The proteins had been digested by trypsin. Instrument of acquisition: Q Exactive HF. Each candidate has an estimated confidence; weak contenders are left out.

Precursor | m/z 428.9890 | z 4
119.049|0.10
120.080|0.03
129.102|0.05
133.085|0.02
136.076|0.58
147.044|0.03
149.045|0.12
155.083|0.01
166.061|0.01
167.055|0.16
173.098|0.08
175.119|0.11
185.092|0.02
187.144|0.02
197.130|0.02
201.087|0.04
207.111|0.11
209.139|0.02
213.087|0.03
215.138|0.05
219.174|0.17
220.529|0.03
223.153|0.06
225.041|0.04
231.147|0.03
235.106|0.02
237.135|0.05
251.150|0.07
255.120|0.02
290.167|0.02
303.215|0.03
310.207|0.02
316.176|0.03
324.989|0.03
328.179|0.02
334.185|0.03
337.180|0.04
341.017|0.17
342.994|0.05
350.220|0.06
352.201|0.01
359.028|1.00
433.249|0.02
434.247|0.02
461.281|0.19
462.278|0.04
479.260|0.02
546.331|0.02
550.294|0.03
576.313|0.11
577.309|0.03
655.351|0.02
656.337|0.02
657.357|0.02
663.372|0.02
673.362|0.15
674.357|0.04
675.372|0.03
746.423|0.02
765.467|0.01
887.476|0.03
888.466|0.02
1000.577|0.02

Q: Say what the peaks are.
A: 175.119 y(1) +R; 303.215 y(2) +K; 461.281 y(4) +GT; 231.147 y(4)^2; 673.362 y(6) +PD; 337.180 y(6)^2; 1000.577 y(9) +LTL; 235.106 b(2) +YA; 576.313 b(5) +EIV; 655.351 b(12)^2; 656.337 y(6)-17; 328.179 y(6)-18^2; 207.111 a(2); 350.220 int IVH; 479.260 int EIVH; 136.076 Imm-Y

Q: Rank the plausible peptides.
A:
1. YAEIVHLTLPDGTKR 99%

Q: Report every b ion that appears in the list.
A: b2, b5 and b12.

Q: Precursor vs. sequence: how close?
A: +0.7 ppm, based on a calculated m/z of 428.9887.